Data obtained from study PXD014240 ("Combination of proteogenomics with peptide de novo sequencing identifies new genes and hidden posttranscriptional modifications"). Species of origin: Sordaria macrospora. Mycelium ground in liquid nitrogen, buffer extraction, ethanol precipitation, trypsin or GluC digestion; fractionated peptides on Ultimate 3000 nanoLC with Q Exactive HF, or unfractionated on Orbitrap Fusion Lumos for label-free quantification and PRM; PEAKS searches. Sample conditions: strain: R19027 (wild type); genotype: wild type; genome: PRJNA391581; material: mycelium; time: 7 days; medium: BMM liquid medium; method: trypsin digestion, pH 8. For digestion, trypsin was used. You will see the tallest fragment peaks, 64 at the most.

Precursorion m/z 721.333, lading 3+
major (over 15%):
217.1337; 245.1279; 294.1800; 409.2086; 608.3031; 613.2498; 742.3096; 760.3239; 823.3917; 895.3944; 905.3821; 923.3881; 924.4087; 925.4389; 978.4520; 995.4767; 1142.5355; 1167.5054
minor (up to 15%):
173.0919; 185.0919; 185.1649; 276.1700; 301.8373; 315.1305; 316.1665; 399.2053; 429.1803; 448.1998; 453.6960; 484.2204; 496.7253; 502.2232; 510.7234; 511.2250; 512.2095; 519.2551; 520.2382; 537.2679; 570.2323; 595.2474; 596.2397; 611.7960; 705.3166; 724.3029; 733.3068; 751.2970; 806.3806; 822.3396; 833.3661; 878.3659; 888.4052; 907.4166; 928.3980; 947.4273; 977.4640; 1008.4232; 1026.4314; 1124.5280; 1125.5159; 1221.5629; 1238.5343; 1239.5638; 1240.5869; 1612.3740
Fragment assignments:
m/z 294.1800: y2
m/z 409.2086: y3
m/z 537.2679: y4
m/z 608.3031: y5
m/z 823.3917: y7
m/z 995.4767: y9
m/z 1142.5355: y10
m/z 173.0919: b2
m/z 512.2095: b5
m/z 613.2498: b6
m/z 760.3239: b7
m/z 923.3881: b8
m/z 510.7234: b9++
m/z 1167.5054: b10
m/z 1238.5343: b11
m/z 276.1700: y2-H2O
m/z 519.2551: y4-H2O
m/z 520.2382: y4-NH3
m/z 705.3166: y6-NH3
m/z 907.4166: y8-NH3
m/z 977.4640: y9-H2O
m/z 978.4520: y9-NH3
m/z 1124.5280: y10-H2O
m/z 1125.5159: y10-NH3
m/z 611.7960: y11-NH3++
m/z 595.2474: b6-H2O
m/z 742.3096: b7-H2O
m/z 905.3821: b8-H2O
m/z 895.3944: a8
m/z 217.1337: int. PF-CO
m/z 245.1279: int. PF
m/z 315.1305: int. AQD
m/z 316.1665: int. PFA
Putative peptide: TASDHTFYPFATTNAQDFK
Conf.: high
Also possible: none
PTMs: none
Monoisotopic mass: 2160.9752 Da
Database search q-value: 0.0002
Protein: Presequence protease, mitochondrial (SMACR_03968, A0A8S9A362)
Species: Sordaria macrospora
Observed mass: 2160.977 Da
Stretches of unproven order: T1-A2, S3-H5, T13-N14, F18-K19